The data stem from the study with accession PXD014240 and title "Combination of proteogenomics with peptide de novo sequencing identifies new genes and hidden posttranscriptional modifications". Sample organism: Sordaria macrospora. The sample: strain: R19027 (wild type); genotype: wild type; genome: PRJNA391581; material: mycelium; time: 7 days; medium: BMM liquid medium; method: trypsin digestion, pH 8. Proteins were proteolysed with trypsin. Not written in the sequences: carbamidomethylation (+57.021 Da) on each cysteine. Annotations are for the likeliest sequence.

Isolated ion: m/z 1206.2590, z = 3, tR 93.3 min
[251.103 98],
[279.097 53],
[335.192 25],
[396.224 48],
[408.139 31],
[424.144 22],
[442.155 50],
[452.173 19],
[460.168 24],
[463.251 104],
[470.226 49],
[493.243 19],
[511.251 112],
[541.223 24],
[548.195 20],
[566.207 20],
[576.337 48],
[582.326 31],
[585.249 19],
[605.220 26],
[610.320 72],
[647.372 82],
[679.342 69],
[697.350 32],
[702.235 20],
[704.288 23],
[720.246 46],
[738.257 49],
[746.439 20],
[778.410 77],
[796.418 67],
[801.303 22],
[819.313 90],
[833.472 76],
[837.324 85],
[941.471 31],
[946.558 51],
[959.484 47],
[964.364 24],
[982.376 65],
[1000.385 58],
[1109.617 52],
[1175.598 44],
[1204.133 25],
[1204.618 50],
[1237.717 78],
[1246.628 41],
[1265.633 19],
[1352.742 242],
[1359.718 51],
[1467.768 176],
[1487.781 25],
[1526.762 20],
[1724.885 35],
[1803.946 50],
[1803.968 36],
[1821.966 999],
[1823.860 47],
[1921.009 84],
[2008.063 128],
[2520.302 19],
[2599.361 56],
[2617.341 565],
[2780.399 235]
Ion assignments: y3 at 335.192; y5 at 463.251; y6 at 576.337; y7 at 647.372; y8 at 746.439; y9 at 833.472; y10 at 946.558; y11 at 1109.617; y12 at 1237.717; y13 at 1352.742; y14 at 1467.768; y17 at 1724.885; y18 at 1821.966; y19 at 1921.009; y20 at 2008.063; y23^2+ at 1175.598; y24^2+ at 1204.133; y25 at 2520.302; y26 at 2617.341; y27 at 2780.399; b2 at 279.097; b3 at 408.139; b5 at 566.207; b7 at 738.257; b8 at 837.324; b9 at 1000.385; y18-H2O at 1803.946; y26-H2O at 2599.361; b5-H2O at 548.195; b6-H2O at 605.220; b7-H2O at 720.246; b8-H2O at 819.313; b9-H2O at 982.376; a2 at 251.103; int PLGQ at 396.224; int PGSLN[+0.9840] at 470.226; int PLGQD at 511.251; int PGSLN[+0.9840]D at 585.249; int PLGQDV at 610.320
Proposed peptide: DYEGTGDVYPLGQDVSVPGSLN[+0.9840]DKYLSVAIGASTK, firm, 99%
Modifications: deamidation on N22
Formula: C159H246N38O58
Monoisotopic mass: 3615.7468 Da
Mass error: +2.3 ppm
Matched intensity: 82%
Bonds covered: 24 of 34
Organism: Sordaria macrospora
Observed mass: 3615.755 Da
Order taken from the database: D1-Y2, G4-T5, G6-D7, Q13-V15, G19-L21, G31-A32, S33-K35